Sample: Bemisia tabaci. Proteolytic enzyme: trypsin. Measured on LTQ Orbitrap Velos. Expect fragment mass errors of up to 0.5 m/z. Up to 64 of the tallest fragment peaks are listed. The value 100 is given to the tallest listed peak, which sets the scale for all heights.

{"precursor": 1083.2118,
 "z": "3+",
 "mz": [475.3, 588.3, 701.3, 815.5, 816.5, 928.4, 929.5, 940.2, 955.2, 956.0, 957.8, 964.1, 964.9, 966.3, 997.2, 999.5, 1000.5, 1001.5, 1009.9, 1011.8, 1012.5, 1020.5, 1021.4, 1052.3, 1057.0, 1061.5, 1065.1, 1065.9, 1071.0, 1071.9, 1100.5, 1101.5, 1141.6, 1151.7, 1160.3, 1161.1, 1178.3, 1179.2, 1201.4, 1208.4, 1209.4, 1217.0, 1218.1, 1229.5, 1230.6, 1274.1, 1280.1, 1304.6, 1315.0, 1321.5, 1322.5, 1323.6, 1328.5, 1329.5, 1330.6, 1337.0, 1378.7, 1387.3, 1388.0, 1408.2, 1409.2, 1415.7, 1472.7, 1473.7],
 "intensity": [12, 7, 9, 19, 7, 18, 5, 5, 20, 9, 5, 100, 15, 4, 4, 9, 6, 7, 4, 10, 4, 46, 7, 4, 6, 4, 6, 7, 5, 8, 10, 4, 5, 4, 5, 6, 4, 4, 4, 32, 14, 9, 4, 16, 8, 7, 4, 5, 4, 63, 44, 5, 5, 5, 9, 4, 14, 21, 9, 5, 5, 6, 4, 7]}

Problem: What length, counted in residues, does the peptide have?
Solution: 29 residues in total.

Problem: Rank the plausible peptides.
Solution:
* FVDDVDKFLELPENNGSVETALNLLGDQR: 0.99

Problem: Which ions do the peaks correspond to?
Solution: y18++ (964.1) | b11 (1321.5) | y19++ (1020.5) | b11 13C (1322.5) | b10 (1208.4) | b25++ (1387.3) | y18-H2O++ or y18-NH3++ (955.2) | y7 (815.5) | y8 (928.4) | y11 (1229.5) | b25-NH3++ or b25-H2O++ (1378.7) | b10 13C (1209.4) | y4 (475.3) | y10 (1100.5) | y19-H2O++ or y19-NH3++ (1011.8) | b24++ (1330.6) | b22++ (1217.0) | y6 (701.3) | y9 (999.5) | y11 13C (1230.6) | b23++ (1274.1) | y5 (588.3) | y7 13C (816.5) | y9 13C (1000.5) | b11-NH3 (1304.6) | y8 13C (929.5) | y12 (1328.5) | y12 13C (1329.5) | y21++ (1141.6) | b8 (966.3) | b18++ (1009.9) | y14 (1472.7) | y10 13C (1101.5) | b9-H2O (1061.5)

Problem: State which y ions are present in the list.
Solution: y4, y5, y6, y7, y8, y9, y10, y11, y12, y14, y18, y19 and y21.

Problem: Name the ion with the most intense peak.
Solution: m/z 964.1 is labelled y18++, which refers to the last 18 residues (PENNGSVETALNLLGDQR), charge 2+.

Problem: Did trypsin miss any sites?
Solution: The sequence shows 1: after K7.